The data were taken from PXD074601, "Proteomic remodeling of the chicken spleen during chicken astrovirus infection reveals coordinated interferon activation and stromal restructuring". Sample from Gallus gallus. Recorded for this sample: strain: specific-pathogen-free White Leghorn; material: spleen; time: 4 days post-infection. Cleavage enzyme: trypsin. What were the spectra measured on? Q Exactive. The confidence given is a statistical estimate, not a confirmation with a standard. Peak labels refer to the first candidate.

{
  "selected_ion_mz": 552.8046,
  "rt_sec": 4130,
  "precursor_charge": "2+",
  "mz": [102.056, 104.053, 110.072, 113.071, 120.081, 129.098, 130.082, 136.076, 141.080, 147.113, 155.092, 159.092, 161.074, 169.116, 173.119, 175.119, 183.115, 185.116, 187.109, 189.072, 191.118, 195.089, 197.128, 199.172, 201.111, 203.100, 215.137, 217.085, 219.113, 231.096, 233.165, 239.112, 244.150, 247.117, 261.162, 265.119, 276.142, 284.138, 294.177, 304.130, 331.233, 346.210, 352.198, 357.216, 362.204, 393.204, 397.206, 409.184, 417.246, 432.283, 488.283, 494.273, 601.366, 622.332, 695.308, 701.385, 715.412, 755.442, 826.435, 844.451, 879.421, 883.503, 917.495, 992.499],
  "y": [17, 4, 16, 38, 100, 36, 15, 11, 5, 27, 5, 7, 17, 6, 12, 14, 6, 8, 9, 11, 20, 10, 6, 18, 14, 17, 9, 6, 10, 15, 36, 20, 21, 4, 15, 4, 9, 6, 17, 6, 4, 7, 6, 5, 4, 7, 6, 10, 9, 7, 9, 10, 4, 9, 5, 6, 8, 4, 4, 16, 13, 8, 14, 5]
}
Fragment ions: y(1) +K (147.113), y(3) +AQ (346.210), y(4) +A (417.246), y(5) +A (488.283), y(6) +L (601.366), y(7) +N (715.412), y(8) +E (844.451), b(2) +FL (261.162), y(8)-18 (826.435), a(2) (233.165), a(3) (362.204), imm. E (102.056), imm. F (120.081)
Candidate: FLENLAAAQK (confidence 0.99)
Mass error: -2.6 ppm
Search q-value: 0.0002
Observed mass: 1103.595 Da
Order taken from the database: F1-L2, A8-Q9